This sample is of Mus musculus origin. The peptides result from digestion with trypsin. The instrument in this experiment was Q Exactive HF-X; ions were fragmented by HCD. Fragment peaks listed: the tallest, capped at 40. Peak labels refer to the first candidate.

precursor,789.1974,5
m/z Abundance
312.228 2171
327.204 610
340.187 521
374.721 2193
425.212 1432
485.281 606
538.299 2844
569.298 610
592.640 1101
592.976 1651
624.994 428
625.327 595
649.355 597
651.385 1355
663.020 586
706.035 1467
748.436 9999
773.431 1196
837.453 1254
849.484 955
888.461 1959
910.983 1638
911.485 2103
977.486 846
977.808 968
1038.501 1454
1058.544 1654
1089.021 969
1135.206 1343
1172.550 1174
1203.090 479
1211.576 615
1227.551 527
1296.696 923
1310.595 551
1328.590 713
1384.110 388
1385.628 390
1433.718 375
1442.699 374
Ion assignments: 425.212 [y3], 538.299 [y4], 651.385 [y5], 748.436 [y6], 374.721 [y6++], 849.484 [y7], 1296.696 [y11], 1038.501 [y18++], 1089.021 [y19++], 1203.090 [y21++], 1135.206 [y29+++], 312.228 [b3], 977.486 [b26+++], 327.204 [VVQ internal]
Assignment: VLVVQSFDMFKDKDLTGPMNENHGLNYTPLLYSR
Confidence: strong
Elemental formula: C177H273N45O53S2 | Error: +0.4 ppm | Matched intensity: 53% | Backbone bonds with an ion: 12 of 33 | Protein match: AT-rich interactive domain-containing protein 5B (Arid5b, Q8BM75) | Position in protein: 648-681 | Neutral mass: 3940.951 Da